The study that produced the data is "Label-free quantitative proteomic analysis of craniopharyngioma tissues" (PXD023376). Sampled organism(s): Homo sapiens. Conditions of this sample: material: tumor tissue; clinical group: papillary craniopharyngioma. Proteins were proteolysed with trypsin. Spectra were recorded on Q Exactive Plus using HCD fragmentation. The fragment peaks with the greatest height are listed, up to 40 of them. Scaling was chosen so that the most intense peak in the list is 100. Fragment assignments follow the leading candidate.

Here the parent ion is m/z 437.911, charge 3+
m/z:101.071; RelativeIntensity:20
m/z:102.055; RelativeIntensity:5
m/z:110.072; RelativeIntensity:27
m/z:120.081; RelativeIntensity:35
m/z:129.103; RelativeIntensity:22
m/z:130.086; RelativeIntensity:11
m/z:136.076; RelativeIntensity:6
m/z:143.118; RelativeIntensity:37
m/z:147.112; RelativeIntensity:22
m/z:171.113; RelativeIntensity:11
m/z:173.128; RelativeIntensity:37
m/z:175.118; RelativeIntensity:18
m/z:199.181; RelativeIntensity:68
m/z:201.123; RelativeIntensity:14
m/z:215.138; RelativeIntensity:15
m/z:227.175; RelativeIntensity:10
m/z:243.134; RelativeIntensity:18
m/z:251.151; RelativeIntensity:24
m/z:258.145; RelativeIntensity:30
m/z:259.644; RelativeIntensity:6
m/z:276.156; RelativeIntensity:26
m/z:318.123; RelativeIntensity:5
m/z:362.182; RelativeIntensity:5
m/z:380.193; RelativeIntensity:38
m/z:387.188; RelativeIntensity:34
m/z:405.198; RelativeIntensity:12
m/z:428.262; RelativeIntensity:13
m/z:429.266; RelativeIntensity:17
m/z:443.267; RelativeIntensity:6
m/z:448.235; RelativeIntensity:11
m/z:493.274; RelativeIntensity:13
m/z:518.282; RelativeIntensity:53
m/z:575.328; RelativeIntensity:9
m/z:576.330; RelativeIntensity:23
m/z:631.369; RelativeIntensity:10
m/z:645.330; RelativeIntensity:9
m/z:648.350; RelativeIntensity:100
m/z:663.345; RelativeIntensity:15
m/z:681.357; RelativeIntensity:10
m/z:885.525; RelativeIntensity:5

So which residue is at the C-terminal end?
Lysine [K].

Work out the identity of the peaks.
  147.112 y1
  276.156 y2
  405.198 y3
  518.282 y4
  259.644 y4²⁺
  631.369 y5
  251.151 b2
  380.193 b3
  493.274 b4
  681.357 b6
  129.103 y1-H2O
  130.086 y1-NH3
  258.145 y2-H2O
  387.188 y3-H2O
  362.182 b3-H2O
  663.345 b6-H2O
  102.055 imm E
  110.072 imm H

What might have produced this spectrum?
1) LHELTSLLEEK 0.99

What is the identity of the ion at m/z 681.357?
For m/z 681.357, the assignment is b6: the first 6 residues (LHELTS), charge 1+.

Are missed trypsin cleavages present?
Missed sites: 0.